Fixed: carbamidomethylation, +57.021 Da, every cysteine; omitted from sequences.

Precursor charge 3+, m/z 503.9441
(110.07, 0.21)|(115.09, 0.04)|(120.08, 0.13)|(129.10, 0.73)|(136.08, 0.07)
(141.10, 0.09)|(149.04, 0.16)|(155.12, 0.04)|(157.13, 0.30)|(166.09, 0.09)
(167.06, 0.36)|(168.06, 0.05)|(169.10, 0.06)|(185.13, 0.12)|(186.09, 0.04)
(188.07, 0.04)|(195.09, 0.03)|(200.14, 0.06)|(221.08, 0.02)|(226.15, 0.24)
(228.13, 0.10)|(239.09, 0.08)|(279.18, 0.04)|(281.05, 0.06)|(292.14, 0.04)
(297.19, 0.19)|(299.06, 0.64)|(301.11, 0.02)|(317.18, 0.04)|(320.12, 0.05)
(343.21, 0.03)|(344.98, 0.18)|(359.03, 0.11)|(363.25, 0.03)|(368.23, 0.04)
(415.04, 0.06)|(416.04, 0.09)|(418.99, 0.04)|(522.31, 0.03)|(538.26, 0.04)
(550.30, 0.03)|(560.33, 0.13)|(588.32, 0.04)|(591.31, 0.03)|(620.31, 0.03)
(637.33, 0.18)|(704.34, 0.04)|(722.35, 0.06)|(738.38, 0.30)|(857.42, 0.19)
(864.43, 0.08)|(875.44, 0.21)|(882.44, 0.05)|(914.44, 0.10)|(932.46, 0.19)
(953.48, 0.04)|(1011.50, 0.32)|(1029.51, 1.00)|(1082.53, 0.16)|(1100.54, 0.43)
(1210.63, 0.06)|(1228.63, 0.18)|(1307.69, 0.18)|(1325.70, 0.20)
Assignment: IAPKAPGHTVRSEF
Match confidence: 99%
Calculated monoisotopic mass: 1508.8100 Da
Mass error: +0.3 ppm
Share of listed intensity explained: 58%
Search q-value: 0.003
Protein: Ketol-acid reductoisomerase (NADP(+)) (ilvC, Q9HVA2)
Residues: 127-140
Taxon: Pseudomonas aeruginosa
Termini: one end was not made by the enzyme
Fragment annotation: y1 166.09, y4 538.26, y5 637.33, y6 738.38, y7 875.44, y8 932.46, y9 1029.51, y10 1100.54, y12 1325.70, b2 185.13, y5-NH3 620.31, y7-H2O 857.42, y8-H2O 914.44, y9-H2O 1011.50, y10-H2O 1082.53, y11-H2O 1210.63, y12-H2O 1307.69, a2 157.13, internal-AP-CO 141.10, internal-AP 169.10, internal-GH 195.09, internal-KA 200.14, internal-PK 226.15, internal-PGH 292.14, internal-APK 297.19, internal-VRS 343.21, internal-PKAPGH 588.32, immonium H 110.07, immonium F 120.08

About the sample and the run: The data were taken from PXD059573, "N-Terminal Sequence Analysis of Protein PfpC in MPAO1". Species sampled: Pseudomonas aeruginosa PAO1. Experimental condition: strain: MPAO1; extract: in-gel protease digest. Proteolysis was carried out with chymotrypsin. MS instrument: Q Exactive HF.